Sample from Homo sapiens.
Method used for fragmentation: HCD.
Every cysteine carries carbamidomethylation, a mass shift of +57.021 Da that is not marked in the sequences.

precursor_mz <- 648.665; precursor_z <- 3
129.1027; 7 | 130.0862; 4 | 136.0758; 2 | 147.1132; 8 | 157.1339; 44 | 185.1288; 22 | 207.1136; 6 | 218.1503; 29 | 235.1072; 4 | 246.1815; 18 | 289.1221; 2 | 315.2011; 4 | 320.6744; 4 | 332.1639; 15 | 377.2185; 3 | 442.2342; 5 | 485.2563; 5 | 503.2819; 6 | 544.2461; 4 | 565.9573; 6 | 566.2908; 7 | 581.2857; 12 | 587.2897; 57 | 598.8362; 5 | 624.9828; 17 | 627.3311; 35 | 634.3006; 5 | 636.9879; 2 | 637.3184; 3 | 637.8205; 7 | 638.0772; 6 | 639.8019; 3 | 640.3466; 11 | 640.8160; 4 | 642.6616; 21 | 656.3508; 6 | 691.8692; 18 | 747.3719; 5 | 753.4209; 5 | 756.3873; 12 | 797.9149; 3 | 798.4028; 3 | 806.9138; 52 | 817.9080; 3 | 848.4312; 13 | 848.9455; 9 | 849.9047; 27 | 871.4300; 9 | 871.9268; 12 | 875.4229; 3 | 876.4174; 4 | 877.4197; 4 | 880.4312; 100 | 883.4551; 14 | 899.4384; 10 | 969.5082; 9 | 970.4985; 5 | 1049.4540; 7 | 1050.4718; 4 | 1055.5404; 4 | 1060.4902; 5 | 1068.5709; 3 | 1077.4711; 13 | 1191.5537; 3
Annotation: 129.1027 [y1-H2O], 130.0862 [y1-NH3], 147.1132 [y1], 157.1339 [a2], 185.1288 [b2], 246.1815 [y2], 315.2011 [internal KVS], 320.6744 [y5++], 332.1639 [b3], 377.2185 [y6++], 485.2563 [y8++], 503.2819 [y4], 544.2461 [b5-H2O], 587.2897 [y15+++], 598.8362 [y10++], 624.9828 [y16+++], 627.3311 [precursor-CH4SO+++], 640.3466 [y5], 642.6616 [precursor-H2O+++], 656.3508 [y11++], 691.8692 [y12++], 753.4209 [y6], 756.3873 [y13++], 797.9149 [y14-H2O++], 798.4028 [y14-NH3++], 806.9138 [y14++], 848.4312 [y15-CH4SO++], 849.9047 [b15++], 871.4300 [y15-H2O++], 871.9268 [y15-H2O++ iso1], 876.4174 [b8], 877.4197 [b8 iso1], 880.4312 [y15++], 899.4384 [b16++], 969.5082 [y8], 1068.5709 [y9], 1191.5537 [b11]
Peptide matches: {"AIM(ox)TEADKVSELHQEVK": "high"}
Mods: oxidation on M3
Molecular formula: C82H138N22O30S
Explained intensity: 77%
Precursor neutral mass: 1942.973 Da